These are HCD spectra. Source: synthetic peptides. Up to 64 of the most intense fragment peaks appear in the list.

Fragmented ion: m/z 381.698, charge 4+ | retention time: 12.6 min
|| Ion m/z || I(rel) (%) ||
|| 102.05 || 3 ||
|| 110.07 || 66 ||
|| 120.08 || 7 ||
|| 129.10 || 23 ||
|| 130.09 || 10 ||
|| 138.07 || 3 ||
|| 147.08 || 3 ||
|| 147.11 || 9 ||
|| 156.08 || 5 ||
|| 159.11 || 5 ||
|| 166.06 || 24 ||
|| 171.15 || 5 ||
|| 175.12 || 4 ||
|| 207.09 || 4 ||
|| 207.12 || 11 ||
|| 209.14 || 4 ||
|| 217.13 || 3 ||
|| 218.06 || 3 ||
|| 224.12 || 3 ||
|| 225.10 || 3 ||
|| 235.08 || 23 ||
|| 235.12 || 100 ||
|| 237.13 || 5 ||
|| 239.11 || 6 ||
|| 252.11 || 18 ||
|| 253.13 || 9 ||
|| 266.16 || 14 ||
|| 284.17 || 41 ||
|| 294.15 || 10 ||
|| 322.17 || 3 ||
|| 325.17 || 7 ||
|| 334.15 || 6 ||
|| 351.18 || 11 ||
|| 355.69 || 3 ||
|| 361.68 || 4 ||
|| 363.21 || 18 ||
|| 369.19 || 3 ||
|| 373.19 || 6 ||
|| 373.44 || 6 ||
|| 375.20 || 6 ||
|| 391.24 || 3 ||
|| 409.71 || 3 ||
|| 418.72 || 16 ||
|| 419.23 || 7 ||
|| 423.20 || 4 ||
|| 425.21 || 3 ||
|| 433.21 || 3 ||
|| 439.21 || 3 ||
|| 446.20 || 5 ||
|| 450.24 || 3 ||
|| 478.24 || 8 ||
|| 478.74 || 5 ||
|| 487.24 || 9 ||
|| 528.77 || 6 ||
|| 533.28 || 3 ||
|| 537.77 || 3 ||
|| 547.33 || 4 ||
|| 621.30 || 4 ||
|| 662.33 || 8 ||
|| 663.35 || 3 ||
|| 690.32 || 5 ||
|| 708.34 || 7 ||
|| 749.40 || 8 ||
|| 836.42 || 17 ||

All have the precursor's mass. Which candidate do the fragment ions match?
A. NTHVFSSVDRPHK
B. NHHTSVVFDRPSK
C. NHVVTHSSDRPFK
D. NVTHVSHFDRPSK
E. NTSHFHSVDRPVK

C
b and y ions matched in the spectrum: 2 for A, 4 for B, 13 for C, 5 for D and 1 for E.

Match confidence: 0.99
Peak identities: 147.11 = y1 | 391.24 = y3 | 547.33 = y4 | 749.40 = y6 | 375.20 = y6^2+ | 836.42 = y7 | 418.72 = y7^2+ | 487.24 = y8^2+ | 325.17 = y8^3+ | 537.77 = y9^2+ | 294.15 = y10^4+ | 252.11 = b2 | 351.18 = b3 | 450.24 = b4 | 129.10 = y1-18 | 130.09 = y1-17 | 409.71 = y7-18^2+ | 478.24 = y8-18^2+ | 478.74 = y8-17^2+ | 528.77 = y9-18^2+ | 235.08 = b2-17 | 334.15 = b3-17 | 433.21 = b4-17 | 533.28 = b5-18 | 423.20 = b8-17^2+ | 224.12 = a2 | 207.09 = int. HS-18 | 209.14 = int. HV-28 | 225.10 = int. HS | 237.13 = int. HV | 239.11 = int. TH | 369.19 = int. DRP | 425.21 = int. VTHS | 446.20 = int. SSDR | 110.07 = imm. H | 120.08 = imm. F